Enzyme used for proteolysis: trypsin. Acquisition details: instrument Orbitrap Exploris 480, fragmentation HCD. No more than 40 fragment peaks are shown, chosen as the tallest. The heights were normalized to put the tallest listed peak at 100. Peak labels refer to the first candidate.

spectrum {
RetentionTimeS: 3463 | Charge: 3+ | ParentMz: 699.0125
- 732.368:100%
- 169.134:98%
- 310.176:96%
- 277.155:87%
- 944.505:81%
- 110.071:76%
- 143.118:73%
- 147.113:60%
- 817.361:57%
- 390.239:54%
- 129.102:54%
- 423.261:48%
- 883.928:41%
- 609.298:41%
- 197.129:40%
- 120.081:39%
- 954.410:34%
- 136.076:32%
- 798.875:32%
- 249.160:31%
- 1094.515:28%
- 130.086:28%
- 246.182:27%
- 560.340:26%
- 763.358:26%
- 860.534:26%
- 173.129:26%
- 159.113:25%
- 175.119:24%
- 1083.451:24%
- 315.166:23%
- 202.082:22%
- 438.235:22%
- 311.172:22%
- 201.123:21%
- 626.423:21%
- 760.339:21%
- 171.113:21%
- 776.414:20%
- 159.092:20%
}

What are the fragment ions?
175.119 y1
760.339 y6
817.361 y7
763.358 y13(2+)
798.875 y14(2+)
883.928 y16(2+)
201.123 b2
311.172 b3-18
173.129 a2
110.071 imm(H)

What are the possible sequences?
1) VTQGLADTILEHGPEAC[Carbamidomethyl]QR: 99%

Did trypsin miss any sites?
None were missed.

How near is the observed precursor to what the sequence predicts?
Error -0.3 ppm vs. calculated m/z 699.0127.